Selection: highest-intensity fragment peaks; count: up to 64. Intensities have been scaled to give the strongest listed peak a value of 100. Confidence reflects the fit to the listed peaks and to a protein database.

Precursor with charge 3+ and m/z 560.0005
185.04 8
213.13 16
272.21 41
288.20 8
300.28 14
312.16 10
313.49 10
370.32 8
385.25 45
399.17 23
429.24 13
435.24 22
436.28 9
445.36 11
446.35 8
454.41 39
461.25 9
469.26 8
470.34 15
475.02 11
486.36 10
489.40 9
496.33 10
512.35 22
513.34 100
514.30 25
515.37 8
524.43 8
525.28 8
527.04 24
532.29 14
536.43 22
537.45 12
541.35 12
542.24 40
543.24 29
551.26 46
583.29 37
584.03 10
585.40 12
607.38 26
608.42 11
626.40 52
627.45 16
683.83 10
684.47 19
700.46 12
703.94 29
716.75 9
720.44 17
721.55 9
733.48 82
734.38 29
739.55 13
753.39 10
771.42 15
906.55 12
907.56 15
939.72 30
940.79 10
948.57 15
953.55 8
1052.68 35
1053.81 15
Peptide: LVVSSVDAPALLQLPR - 99%
Modifications: none | Chemical formula: C76H132N20O22 | Calculated mass: 1676.9825 Da | Explained intensity: 56% | Backbone bonds with an ion: 12 of 15 | Neutral mass: 1676.980 Da | Residues the ladder does not order: L1-V2, P15-R16
Peak identities: 513.34 is y(4) | 733.48 is y(14)++ | 626.40 is y(5) | 385.25 is y(3) | 272.21 is y(2) | 454.41 is y(8)++ | 583.29 is b(12)++ | 1052.68 is b(11) | 703.94 is b(14)++ | 514.30 is y(4) 13C | 527.04 is b(11)++ | 435.24 is b(9)++ | 213.13 is b(2) | 627.45 is y(5) 13C | 771.42 is b(8) | 470.34 is b(10)++ | 907.56 is y(8) | 1053.81 is b(11) 13C | 739.55 is y(6) | 700.46 is b(7) | 585.40 is b(6) | 486.36 is b(5) | 683.83 is y(13)++ | 312.16 is b(3) | 753.39 is b(8)-H2O | 496.33 is y(4)-NH3 | 461.25 is b(10)-H2O++ | 370.32 is y(6)++

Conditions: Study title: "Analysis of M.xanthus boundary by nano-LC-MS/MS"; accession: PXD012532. The origin of the sample is Myxococcus xanthus DK 1622. Experimental condition: strain: DK1622; material: colony cells from interaction zone; medium: CTT agar (1.5%); pairing: wild type with wild type (non-boundary); genotype: wild type. The peptides result from digestion with trypsin. Precursors were fragmented using CID; instrument: LTQ Orbitrap Velos. Low-resolution MS/MS; allow 0.5 m/z on fragment masses.